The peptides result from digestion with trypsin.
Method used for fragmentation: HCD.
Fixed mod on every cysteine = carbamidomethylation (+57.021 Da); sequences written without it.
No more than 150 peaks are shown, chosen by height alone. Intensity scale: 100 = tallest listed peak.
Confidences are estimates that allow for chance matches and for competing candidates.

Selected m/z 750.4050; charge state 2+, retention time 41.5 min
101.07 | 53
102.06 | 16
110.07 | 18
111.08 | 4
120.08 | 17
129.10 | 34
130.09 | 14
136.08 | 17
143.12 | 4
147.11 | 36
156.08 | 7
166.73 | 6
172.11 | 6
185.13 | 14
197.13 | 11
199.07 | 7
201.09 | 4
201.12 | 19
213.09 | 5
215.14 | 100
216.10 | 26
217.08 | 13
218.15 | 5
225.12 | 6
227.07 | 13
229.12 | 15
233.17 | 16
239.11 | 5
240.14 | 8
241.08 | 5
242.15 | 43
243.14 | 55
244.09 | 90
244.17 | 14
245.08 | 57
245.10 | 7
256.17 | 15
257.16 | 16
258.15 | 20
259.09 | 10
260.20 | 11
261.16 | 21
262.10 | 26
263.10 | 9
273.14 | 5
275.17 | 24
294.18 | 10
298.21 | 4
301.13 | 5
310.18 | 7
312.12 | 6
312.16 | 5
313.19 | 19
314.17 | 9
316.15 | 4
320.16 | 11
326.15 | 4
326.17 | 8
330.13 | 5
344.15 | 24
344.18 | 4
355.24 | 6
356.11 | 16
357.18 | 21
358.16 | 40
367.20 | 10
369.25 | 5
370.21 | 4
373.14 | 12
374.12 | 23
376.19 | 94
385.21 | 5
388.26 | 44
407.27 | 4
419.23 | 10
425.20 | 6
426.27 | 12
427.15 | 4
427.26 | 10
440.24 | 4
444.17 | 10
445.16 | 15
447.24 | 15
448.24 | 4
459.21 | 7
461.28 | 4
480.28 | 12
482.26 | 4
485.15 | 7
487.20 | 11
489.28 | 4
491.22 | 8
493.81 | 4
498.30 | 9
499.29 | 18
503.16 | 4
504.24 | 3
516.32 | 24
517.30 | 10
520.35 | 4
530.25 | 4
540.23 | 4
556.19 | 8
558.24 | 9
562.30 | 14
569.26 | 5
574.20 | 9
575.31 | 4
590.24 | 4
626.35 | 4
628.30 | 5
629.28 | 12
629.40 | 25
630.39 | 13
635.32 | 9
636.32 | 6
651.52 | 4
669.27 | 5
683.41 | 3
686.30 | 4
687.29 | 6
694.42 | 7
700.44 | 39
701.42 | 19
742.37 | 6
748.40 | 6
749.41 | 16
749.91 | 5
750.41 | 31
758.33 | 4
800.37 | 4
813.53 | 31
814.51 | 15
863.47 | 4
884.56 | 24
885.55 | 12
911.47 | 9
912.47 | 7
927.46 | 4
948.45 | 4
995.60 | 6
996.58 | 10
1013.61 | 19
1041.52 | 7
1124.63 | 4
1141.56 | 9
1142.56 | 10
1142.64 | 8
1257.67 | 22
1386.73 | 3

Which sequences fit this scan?
IEDEQ(+0.98)ALAIQLQK, probability 98%

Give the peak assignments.
imm Q at 101.07, imm E at 102.06, y1-H2O+ at 129.10, y1-NH3+ at 130.09, y1+ at 147.11, a2+ at 215.14, b2-H2O+ at 225.12, b2+ at 243.14, internal ALA at 256.17, y2-H2O+ at 257.16, y2-NH3+ at 258.15, y2+ at 275.17, internal LAI at 298.21, internal EQ(+0.98)A-H2O at 312.12, internal AIQ at 313.19, internal Q(+0.98)AL at 314.17, internal EQ(+0.98)A at 330.13, internal IQL at 355.24, internal EDE-H2O at 356.11, b3+ at 358.16, internal ALAI at 369.25, internal QLQ at 370.21, internal EDE at 374.12, internal Q(+0.98)ALA at 385.21, y3+ at 388.26, y7++ at 407.27, internal LAIQ at 426.27, internal DEQ(+0.98)A at 445.16, a4+ at 459.21, b4+ at 487.20, y4-H2O+ at 498.30, y4-NH3+ at 499.29, internal EDEQ(+0.98) at 503.16, y4+ at 516.32, y5+ at 629.40, b6-H2O+ at 669.27, y6-NH3+ at 683.41, b6+ at 687.29, y6+ at 700.44, b7+ at 800.37, y7+ at 813.53, y8+ at 884.56, y9-NH3+ at 996.58, y9+ at 1013.61, y10-H2O+ at 1124.63, y10+ at 1142.64, y11+ at 1257.67, y12+ at 1386.73

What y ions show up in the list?
y1, y2, y3, y4, y5, y6, y7, y8, y9, y10, y11 and y12.

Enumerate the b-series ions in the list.
b2, b3, b4, b6 and b7.